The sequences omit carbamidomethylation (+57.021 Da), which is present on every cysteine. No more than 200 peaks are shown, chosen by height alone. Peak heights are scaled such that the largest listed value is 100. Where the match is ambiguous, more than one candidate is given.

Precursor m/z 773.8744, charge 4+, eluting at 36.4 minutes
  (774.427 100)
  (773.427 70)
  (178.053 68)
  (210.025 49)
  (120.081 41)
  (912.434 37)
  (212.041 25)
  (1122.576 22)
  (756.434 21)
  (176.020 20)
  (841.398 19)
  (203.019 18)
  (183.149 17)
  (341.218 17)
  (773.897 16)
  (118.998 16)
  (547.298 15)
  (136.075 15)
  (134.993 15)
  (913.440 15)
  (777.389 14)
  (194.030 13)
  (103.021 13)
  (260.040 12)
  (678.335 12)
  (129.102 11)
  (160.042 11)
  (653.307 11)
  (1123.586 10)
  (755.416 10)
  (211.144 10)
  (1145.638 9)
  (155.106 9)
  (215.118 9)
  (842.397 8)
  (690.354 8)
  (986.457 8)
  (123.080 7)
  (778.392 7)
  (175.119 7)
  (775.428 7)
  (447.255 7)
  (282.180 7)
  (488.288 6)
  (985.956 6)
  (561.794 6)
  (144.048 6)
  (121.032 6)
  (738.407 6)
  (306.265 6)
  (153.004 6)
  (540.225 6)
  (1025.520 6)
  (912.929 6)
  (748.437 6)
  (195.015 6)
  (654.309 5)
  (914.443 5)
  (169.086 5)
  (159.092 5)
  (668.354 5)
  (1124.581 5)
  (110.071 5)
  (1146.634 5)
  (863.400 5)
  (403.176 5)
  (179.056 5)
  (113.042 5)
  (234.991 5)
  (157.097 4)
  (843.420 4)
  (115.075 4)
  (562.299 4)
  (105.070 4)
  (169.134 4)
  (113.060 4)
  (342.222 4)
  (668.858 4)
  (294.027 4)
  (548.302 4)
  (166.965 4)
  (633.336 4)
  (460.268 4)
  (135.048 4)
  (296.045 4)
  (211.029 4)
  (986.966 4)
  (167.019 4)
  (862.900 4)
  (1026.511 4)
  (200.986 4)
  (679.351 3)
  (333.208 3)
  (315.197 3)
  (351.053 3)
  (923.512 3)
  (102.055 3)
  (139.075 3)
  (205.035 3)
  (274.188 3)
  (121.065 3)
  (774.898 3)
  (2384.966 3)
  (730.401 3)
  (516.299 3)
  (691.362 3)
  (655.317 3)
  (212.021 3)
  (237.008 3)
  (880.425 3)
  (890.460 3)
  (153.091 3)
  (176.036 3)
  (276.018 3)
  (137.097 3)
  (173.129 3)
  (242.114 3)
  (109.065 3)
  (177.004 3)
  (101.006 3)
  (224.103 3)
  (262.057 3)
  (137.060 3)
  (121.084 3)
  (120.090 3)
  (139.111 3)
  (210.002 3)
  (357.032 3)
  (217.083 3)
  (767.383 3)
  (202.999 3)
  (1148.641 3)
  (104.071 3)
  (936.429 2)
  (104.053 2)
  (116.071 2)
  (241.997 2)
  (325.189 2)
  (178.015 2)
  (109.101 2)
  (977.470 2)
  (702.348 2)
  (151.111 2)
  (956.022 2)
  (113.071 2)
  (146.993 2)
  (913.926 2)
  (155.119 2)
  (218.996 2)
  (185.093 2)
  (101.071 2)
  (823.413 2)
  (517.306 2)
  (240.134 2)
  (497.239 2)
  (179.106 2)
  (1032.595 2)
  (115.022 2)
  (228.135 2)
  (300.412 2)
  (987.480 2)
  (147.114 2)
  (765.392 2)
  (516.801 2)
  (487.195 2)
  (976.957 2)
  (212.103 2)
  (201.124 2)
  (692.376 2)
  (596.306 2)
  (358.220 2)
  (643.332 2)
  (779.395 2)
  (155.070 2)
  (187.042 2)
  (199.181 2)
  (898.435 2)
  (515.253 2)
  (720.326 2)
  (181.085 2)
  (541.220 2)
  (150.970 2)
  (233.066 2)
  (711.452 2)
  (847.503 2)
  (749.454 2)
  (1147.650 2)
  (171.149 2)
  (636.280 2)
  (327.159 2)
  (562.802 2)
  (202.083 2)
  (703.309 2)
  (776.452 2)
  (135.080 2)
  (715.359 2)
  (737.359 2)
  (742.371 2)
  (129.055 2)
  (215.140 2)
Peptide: SPGSSVKLSCKDFDSEVFPIAYMSWVR
Estimated confidence: good, 90%
Modifications: only the fixed ones | Monoisotopic mass: 3091.4783 Da | Error: -3.2 ppm | Intensity explained: 25% | Backbone bonds with an ion: 15 of 26 | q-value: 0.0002 | Neutral mass: 3091.468 Da | Order taken from the database: S1-P2, S4-V6, S9-E16, V17-F18
Ion assignments: 120.08 immonium F, 912.43 y7, 1122.58 y9, 756.43 b8, 841.40 y6, 547.30 y4, 136.08 immonium Y, 913.44 y7+i, 678.34 y5, 1123.59 y9+i, 842.40 y6+i, 986.46 b18²⁺+i, 175.12 y1, 282.18 int PIA, 985.96 b18²⁺, 561.79 y9²⁺, 738.41 b8-H2O, 1025.52 y8, 914.44 y7+2i, 159.09 immonium W, 1124.58 y9+2i, 863.40 b16²⁺+i, 157.10 a2, 562.30 y9²⁺+i, 548.30 y4+i, 460.27 y3, 986.97 b18²⁺+2i, 862.90 b16²⁺, 102.06 immonium E, 274.19 y2, 242.11 b3, 224.10 b3-H2O, 104.05 immonium M, 185.09 b2, 497.24 b6-H2O, 976.96 b18-H2O²⁺, 643.33 b7, 515.25 b6, 562.80 y9²⁺+2i

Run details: In terms of species, the sample is from Mus musculus. Protein digestion was performed with trypsin. Instrument and fragmentation method: Q Exactive HF, HCD.